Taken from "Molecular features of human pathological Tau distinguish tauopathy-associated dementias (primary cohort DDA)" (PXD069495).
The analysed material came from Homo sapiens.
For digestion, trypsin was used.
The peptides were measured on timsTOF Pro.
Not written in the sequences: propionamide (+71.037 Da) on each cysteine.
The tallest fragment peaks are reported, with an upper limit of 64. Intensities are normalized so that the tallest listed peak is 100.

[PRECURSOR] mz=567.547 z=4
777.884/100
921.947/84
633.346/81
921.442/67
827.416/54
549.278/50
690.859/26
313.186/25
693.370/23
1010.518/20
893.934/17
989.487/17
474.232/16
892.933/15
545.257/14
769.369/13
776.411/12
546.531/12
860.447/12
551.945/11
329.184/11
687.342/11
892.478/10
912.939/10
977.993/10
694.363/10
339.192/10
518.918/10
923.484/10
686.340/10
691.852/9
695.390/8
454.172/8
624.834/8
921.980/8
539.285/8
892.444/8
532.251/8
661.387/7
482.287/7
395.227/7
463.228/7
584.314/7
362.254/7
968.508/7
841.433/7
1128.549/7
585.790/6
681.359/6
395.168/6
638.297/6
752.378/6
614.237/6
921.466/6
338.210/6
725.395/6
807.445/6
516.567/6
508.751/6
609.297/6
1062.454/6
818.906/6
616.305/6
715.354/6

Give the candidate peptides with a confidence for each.
AQLLGMVCDVRPQVHPNYR
Reliability: 99%

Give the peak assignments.
549.278 is y4, 686.340 is y5, 1010.518 is y8, 633.346 is y10^2+, 690.859 is y11^2+, 777.884 is y12^2+, 518.918 is y12^3+, 827.416 is y13^2+, 551.945 is y13^3+, 892.933 is y14^2+, 921.442 is y15^2+, 977.993 is y16^2+, 313.186 is b3, 532.251 is y4-17, 624.834 is y10-17^2+, 769.369 is y12-17^2+, 818.906 is y13-17^2+, 912.939 is y15-17^2+, 695.390 is b7-18, 921.947 is y15^2+ 13C

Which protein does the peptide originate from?
V-type proton ATPase subunit G 2 (ATP6V1G2, O95670), residues 97 to 115.